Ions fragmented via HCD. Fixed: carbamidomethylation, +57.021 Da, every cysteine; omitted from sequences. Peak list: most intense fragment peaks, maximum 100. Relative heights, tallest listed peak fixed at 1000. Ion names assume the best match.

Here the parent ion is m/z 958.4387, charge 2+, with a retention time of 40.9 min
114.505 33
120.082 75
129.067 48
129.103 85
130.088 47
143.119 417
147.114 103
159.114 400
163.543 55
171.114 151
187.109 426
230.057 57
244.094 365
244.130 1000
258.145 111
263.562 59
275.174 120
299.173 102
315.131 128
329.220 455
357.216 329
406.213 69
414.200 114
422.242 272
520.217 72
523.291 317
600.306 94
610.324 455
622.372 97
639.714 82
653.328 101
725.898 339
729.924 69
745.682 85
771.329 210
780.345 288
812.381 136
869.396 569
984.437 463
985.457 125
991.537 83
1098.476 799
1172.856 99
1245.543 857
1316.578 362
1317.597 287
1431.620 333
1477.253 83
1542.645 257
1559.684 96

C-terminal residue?
K, lysine.

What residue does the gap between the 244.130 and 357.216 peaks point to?
Measured gap 113.086 versus residue mass 113.084: a match to leucine or isoleucine (L/I).

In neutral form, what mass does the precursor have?
1914.863 Da; that is (m/z − 1.00728) times 2.

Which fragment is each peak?
147.114  y1 +K
275.174  y2 +Q
422.242  y3 +F
523.291  y4 +T
610.324  y5 +S
812.381  y7 +SD
869.396  y8 +G
984.437  y9 +D
1098.476  y10 +N
1245.543  y11 +F
1316.578  y12 +A
1431.620  y13 +D
1559.684  y14 +Q
780.345  y14²⁺
187.109  b2 +SV
244.130  b3 +G
357.216  b4 +I
600.306  b6 +QD
129.103  y1-H2O
130.088  y1-NH3
258.145  y2-NH3
1542.645  y14-NH3
771.329  y14-H2O²⁺
653.328  b7-H2O
159.114  a2
329.220  a4
143.119  internal GI-CO
171.114  internal GI
244.094  internal QD
299.173  internal GIQ
315.131  internal QDA
414.200  internal GIQD
120.082  Imm-F

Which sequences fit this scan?
1. SVGIQDAFNDGSDSTFQK - 99%

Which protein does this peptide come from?
AT-rich interactive domain-containing protein 1A (ARID1A, O14497), residues 1184 to 1201.

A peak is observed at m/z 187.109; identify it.
Assignment for m/z 187.109: b2, i.e. the first 2 residues (SV), charge 1+.